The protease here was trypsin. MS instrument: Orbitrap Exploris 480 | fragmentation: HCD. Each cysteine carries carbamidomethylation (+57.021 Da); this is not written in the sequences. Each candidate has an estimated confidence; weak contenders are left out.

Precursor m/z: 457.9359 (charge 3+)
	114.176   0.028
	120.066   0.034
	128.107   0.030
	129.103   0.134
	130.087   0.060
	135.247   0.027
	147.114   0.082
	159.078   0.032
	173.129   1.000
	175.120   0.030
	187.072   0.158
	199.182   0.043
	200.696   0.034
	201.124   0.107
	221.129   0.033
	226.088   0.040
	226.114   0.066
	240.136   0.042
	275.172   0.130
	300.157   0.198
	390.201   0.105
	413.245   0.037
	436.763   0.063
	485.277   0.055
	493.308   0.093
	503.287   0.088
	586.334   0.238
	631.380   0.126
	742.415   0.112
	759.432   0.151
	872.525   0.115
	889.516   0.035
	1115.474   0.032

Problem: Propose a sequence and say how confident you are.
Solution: SLGELIQKLN[Deamidated]GAK
Confidence in the match: high

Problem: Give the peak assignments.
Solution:
129.10	y(1)-H2O+
130.09	y(1)-NH3+
147.11	y(1)+
159.08	int(GE-CO)
173.13	a(2)+
187.07	int(GE)
201.12	b(2)+
240.14	b(3)-H2O+
275.17	y(3)+
300.16	int(LGE)
390.20	y(4)+
413.25	int(LGEL)
436.76	y(8)++
485.28	int(QKLN[Deamidated])
493.31	y(9)++
503.29	y(5)+
586.33	y(11)++
631.38	y(6)+
742.42	y(7)-NH3+
759.43	y(7)+
872.53	y(8)+

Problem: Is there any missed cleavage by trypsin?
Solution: The number of missed sites is 1: after K8.

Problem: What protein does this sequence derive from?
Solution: Triosephosphate isomerase (TPI1, A0A6J0UKQ9, Pogona vitticeps), residues 20 to 32.